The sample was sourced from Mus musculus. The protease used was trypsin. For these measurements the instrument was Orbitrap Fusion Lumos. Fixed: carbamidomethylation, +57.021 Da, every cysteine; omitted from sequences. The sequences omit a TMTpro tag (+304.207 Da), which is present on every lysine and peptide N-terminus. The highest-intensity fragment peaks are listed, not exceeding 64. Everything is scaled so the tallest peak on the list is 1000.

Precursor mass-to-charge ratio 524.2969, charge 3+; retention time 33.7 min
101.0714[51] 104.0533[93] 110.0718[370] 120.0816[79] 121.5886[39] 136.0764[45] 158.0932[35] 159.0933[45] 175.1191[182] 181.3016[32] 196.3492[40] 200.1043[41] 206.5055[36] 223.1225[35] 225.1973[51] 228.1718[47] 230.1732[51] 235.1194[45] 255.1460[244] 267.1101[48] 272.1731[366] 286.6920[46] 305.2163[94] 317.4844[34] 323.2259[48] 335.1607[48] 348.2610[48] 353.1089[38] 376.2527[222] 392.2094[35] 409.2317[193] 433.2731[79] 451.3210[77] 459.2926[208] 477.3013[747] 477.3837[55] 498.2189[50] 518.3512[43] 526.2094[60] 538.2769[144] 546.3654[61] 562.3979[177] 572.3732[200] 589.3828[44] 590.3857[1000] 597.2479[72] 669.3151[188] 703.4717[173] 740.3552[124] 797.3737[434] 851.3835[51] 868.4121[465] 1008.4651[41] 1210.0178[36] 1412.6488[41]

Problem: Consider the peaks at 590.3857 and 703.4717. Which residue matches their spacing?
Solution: It works out to 113.0860, which fits leucine or isoleucine (L/I) (residue mass 113.0841).

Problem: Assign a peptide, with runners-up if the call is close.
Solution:
1. ATLIAGAMEHPR | 99%

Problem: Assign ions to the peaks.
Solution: 590.3857 is b3; 477.3013 is b2; 868.4121 is y8; 797.3737 is y7; 110.0718 is imm(H); 272.1731 is y2; 255.1460 is y2-NH3; 376.2527 is b1; 459.2926 is b2-H2O; 572.3732 is b3-H2O; 409.2317 is y3; 669.3151 is y5; 175.1191 is y1; 703.4717 is b4; 538.2769 is y4; 740.3552 is y6; 305.2163 is tag ion; 104.0533 is imm(M); 851.3835 is y8-NH3; 267.1101 is internal EH; 335.1607 is y5 2+; 348.2610 is a1; 235.1194 is internal HP; 200.1043 is internal AGA; 158.0932 is y1-NH3; 392.2094 is y3-NH3

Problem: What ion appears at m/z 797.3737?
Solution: m/z: 797.3737 | Ion: y7 | Description: the last 7 residues (GAMEHPR), charge 1+

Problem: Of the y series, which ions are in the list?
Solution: y1, y2, y3, y4, y5, y6, y7 and y8.

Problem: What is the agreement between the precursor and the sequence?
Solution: Theoretical m/z 524.2947; mass error +4.2 ppm.